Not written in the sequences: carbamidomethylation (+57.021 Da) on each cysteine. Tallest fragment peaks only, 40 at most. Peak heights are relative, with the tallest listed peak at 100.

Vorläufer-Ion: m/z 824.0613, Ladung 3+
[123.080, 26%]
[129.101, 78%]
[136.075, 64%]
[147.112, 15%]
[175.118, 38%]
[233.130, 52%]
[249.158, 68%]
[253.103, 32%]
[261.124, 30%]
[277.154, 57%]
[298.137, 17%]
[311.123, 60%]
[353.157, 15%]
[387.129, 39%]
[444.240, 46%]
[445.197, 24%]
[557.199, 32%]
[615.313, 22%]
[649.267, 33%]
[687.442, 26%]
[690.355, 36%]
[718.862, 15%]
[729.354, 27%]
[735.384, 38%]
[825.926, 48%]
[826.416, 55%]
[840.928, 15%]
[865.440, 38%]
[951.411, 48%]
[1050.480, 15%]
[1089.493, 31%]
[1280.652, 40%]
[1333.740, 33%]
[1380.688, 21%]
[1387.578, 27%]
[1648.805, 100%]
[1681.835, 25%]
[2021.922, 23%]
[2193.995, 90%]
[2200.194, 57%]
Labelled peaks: 136.075 (Imm-Y) | 175.118 (y1+) | 249.158 (a2+) | 277.154 (b2+) | 1648.805 (b16+) | 2021.922 (y19+) | 2193.995 (y21+)
Peptide: YLATIEKQLENGGGSSSESQTDR, about even, 60%
Measured neutral mass: 2469.162 Da

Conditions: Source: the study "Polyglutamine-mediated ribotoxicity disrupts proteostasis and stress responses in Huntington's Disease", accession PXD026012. Species in the dataset: Homo sapiens and Mus musculus. Conditions of this sample: method: HCD, Orbitrap MS/MS peak list (MaxQuant). The digesting enzyme was trypsin. Processing: isotope clusters collapsed and converted to charge 1; other peaks left as measured.